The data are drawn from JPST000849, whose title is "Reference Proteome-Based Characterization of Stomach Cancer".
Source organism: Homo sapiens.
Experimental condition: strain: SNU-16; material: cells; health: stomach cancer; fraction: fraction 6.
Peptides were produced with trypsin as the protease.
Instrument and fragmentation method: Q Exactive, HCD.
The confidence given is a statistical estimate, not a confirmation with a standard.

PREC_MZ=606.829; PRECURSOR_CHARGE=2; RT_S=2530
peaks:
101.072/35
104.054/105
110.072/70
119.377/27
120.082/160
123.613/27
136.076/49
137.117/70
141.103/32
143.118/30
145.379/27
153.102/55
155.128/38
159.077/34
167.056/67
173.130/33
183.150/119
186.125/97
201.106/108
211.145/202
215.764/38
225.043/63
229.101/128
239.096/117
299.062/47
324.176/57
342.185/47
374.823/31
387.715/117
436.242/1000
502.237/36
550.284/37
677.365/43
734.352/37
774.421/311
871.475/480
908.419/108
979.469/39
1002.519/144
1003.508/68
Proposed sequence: IPMPPSSPQPR[+6.0201] (high)
Modifications: a heavy SILAC label on R11; Formula: C47[13C]6H87N15O15S; Matched intensity: 68%; Neutral mass: 1211.643 Da
Peaks accounted for: 101.072 = immonium Q, 104.054 = immonium M, 183.150 = a2, 201.106 = PM-CO internal, 211.145 = b2, 229.101 = PM internal, 324.176 = b3-H2O, 342.185 = b3, 387.715 = y7++, 436.242 = y8++, 550.284 = y10++, 677.365 = y6, 774.421 = y7, 871.475 = y8, 1002.519 = y9